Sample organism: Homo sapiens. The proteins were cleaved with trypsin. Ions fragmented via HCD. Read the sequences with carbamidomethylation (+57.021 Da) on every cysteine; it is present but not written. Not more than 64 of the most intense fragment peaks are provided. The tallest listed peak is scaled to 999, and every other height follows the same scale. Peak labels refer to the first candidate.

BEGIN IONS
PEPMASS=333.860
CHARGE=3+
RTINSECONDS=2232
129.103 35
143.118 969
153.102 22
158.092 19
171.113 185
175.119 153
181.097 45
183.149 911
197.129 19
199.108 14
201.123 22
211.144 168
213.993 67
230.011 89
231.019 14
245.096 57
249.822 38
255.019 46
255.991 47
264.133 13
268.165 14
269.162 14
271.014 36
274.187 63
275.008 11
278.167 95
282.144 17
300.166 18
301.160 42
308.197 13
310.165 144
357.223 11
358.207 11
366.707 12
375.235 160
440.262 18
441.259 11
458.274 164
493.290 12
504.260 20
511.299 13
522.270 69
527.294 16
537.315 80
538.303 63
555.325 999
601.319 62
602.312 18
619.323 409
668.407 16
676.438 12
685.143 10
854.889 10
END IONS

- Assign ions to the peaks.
  143.118 [a2], 153.102 [b2-H2O], 158.092 [y1-NH3], 171.113 [b2], 175.119 [y1], 183.149 [internal PL-CO], 197.129 [internal VP], 201.123 [internal TV], 211.144 [internal PL], 245.096 [internal PM(ox)], 268.165 [b3], 274.187 [y2], 278.167 [y5-CH4SO++], 301.160 [y5-H2O++], 308.197 [internal PLP], 310.165 [y5++], 357.223 [y3-H2O], 358.207 [y3-NH3], 366.707 [y6++], 375.235 [y3], 458.274 [y4-CH4SO], 504.260 [y4-H2O], 522.270 [y4], 555.325 [y5-CH4SO], 619.323 [y5], 668.407 [y6-CH4SO]

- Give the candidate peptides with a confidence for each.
  AVPLPM(ox)TVR
Reliability: near certain

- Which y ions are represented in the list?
  y1, y2, y3, y4, y5 and y6.